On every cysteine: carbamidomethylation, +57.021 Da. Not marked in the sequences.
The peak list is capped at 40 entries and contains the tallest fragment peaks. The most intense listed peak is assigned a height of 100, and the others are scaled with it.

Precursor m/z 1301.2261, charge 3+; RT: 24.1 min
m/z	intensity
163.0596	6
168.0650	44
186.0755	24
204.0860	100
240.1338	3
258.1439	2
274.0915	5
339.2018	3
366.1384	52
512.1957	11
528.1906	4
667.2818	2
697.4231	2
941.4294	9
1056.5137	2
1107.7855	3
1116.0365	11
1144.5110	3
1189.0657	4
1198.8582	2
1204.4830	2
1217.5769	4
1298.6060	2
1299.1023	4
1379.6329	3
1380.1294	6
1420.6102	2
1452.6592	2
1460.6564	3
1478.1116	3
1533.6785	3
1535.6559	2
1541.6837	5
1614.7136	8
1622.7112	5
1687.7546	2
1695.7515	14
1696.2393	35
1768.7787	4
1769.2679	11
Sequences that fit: no reliable match
Neutral mass: 3900.656 Da

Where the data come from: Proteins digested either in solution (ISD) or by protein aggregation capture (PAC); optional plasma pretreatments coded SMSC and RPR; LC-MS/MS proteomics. For digestion, trypsin was used. Fragmentation used: HCD.